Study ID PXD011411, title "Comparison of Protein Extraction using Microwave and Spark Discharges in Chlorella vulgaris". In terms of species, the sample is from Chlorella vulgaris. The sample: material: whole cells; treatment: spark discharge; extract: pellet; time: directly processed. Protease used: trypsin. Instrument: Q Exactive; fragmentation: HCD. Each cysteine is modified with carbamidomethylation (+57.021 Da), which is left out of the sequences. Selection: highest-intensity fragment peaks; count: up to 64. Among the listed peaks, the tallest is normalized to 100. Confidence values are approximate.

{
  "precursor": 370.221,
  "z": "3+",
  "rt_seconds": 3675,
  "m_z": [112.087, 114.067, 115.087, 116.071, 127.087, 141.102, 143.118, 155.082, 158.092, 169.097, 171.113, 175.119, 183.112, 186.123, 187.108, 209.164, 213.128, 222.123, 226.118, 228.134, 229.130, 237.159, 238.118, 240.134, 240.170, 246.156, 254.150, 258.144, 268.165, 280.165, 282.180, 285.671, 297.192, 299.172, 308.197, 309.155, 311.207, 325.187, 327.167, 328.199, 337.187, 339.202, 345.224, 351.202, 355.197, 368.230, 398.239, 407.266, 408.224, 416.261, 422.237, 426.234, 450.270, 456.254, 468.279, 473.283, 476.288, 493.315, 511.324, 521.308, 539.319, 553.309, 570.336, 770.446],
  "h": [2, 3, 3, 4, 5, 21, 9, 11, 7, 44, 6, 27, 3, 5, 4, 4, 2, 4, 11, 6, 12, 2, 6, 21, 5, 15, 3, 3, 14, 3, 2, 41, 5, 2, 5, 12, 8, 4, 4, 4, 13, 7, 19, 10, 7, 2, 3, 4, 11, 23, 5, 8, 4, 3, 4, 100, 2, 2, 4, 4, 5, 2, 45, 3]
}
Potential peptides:
  APAVSLPGAVAR, 99%
Modified residues: none; Backbone bonds with an ion: 10 of 11; Protein: Antifreeze protein (D9Q98_007846, A0A9D4THN4); Residues: 101-112; Species: Chlorella vulgaris; Precursor neutral mass: 1107.641 Da
Ions assigned: [(473.283, "y5"), (570.336, "y6"), (169.097, "b2"), (285.671, "y6 2+"), (175.119, "y1"), (416.261, "y4"), (141.102, "a2"), (240.134, "b3"), (345.224, "y3"), (246.156, "y2"), (268.165, "internal-PAV"), (229.130, "y2-NH3"), (155.082, "internal-PG"), (226.118, "internal-PGA"), (408.224, "b5-H2O"), (143.118, "internal-AV-CO"), (426.234, "b5"), (311.207, "a4"), (355.197, "internal-PAVS"), (158.092, "y1-NH3"), (339.202, "b4"), (228.134, "internal-GAV"), (171.113, "internal-AV"), (127.087, "internal-PG-CO"), (539.319, "b6"), (511.324, "a6"), (468.279, "internal-PAVSL"), (521.308, "b6-H2O"), (187.108, "internal-VS"), (325.187, "internal-PGAV"), (328.199, "y3-NH3"), (222.123, "b3-H2O"), (258.144, "internal-AVS"), (398.239, "a5"), (456.254, "y5-NH3"), (770.446, "y8"), (299.172, "internal-GAVA"), (553.309, "y6-NH3"), (112.087, "immonium R-NH3")]